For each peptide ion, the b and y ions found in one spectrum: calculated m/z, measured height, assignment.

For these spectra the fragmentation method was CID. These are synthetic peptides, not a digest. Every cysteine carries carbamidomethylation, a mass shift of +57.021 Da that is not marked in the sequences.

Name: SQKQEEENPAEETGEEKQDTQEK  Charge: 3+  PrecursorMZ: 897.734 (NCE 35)
344.193 6 b3
404.214 2 y3
438.725 4 y7 2+
472.251 17 b4
503.246 6 y8 2+
505.262 33 y4
567.767 2 y9 2+
596.278 7 y10 2+
601.294 7 b5
620.289 11 y5
635.781 2 b11 2+
646.802 19 y11 2+
700.302 2 b12 2+
711.323 13 y12 2+
730.337 15 b6
748.347 15 y6
750.826 2 b13 2+
775.844 9 y13 2+
779.337 2 b14 2+
811.363 6 y14 2+
843.858 6 b15 2+
859.379 44 b7
876.442 20 y7
908.379 4 b16 2+
916.911 35 y16 2+
972.427 22 b17 2+
973.422 22 b8
981.432 54 y17 2+
1005.485 17 y8
1036.456 13 b18 2+
1045.953 63 y18 2+
1093.970 46 b19 2+
1110.475 100 y19 2+
1134.527 7 y9
1141.512 6 b10
1144.494 6 b20 2+
1174.504 70 y20 2+
1191.549 20 y10
1208.523 9 b21 2+
1238.552 65 y21 2+
1270.555 7 b11
1273.044 22 b22 2+
1292.596 15 y11
1399.597 6 b12
1421.639 9 y12
1500.645 2 b13
1550.682 6 y13
1686.709 2 b15
1718.771 2 y15
1815.751 2 b16

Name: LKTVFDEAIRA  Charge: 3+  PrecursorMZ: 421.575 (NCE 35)
180.124 2 y3 2+
215.642 10 y4 2+
221.655 1 b4 2+
242.186 17 b2
246.156 30 y2
280.164 8 y5 2+
295.189 7 b5 2+
337.677 30 y6 2+
343.234 22 b3
352.703 61 b6 2+
359.240 89 y3
411.211 21 y7 2+
430.277 100 y4
442.302 15 b4
452.742 20 b8 2+
460.745 5 y8 2+
509.284 10 b9 2+
511.269 30 y9 2+
559.320 32 y5
575.317 38 y10 2+
587.335 23 b10 2+
589.371 18 b5
674.347 16 y6
704.398 18 b6
821.415 5 y7
833.440 7 b7
904.477 2 b8

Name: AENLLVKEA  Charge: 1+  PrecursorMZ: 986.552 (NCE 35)
315.130 3 b3
347.193 9 y3
428.214 6 b4
446.261 11 y4
541.298 30 b5
559.345 5 y5
640.366 36 b6
672.429 4 y6
768.461 7 b7
786.472 9 y7
897.504 100 b8
915.515 6 y8

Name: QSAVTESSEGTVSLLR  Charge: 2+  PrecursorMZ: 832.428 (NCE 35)
287.135 8 b3
288.203 10 y2
386.203 13 b4
401.287 15 y3
481.269 3 y9 2+
487.251 5 b5
488.319 95 y4
587.388 29 y5
589.307 2 y11 2+
616.294 11 b6
639.830 14 y12 2+
688.435 21 y6
689.365 9 y13 2+
703.326 9 b7
724.883 8 y14 2+
745.457 74 y7
768.399 18 y15 2+
790.358 9 b8
874.499 38 y8
919.400 16 b9
961.531 53 y9
976.422 7 b10
1048.563 100 y10
1077.469 7 b11
1176.538 19 b12
1177.606 60 y11
1263.570 7 b13
1278.654 99 y12
1376.654 3 b14
1377.722 22 y13
1448.759 11 y14
1489.738 10 b15
1535.791 1 y15